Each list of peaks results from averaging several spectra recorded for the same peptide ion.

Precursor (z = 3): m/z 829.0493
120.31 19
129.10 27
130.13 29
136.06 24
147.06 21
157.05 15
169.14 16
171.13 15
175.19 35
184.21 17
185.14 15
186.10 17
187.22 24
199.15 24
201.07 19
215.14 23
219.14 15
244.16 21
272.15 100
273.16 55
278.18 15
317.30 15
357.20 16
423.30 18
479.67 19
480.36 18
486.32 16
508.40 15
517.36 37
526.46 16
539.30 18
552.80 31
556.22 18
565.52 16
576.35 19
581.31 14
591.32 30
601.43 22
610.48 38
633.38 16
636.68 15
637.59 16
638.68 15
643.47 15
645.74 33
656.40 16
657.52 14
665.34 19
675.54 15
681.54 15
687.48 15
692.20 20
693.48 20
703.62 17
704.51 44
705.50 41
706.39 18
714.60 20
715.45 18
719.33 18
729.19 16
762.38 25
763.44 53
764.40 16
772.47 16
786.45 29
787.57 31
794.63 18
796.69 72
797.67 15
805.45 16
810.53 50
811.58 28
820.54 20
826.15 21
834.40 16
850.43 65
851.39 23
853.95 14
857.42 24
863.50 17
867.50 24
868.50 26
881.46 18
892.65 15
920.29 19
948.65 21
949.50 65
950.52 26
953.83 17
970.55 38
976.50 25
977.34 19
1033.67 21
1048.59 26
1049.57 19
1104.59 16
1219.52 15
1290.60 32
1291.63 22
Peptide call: REEAM[+15.9949]ETLGADAFVVSGDANQMK
Probability correct: 0.99
Mods: oxidation on M5; Chemical formula: C102H165N29O39S2; Explained intensity: 35%; Bonds covered: 17 of 22; Residues the ladder does not order: R1-A4, A19-Q21
Assigned peaks: y1 = 147.06, y2 = 278.18, y5 = 591.32, y6 = 706.39, y7 = 763.44, y8 = 850.43, y9 = 949.50, y10 = 1048.59, b4 = 486.32, b5 = 633.38, b5^2+ = 317.30, b6 = 762.38, b7 = 863.50, b8 = 976.50, b9^2+ = 517.36, b10^2+ = 552.80, b11 = 1219.52, b11^2+ = 610.48, b12 = 1290.60, b12^2+ = 645.74, b13^2+ = 719.33, y1-17 = 130.13, b11-18^2+ = 601.43, y1-18 or a1 = 129.10, b10 or b21^2+ = 1104.59, y7 isotope = 764.40, y8 isotope = 851.39, y9 isotope = 950.52, b8 isotope = 977.34, y10 isotope = 1049.57, b12 isotope = 1291.63

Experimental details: The biological source of the sample is Zea mays. Fragmented using HCD. Expect fragment mass errors of up to 0.5 m/z.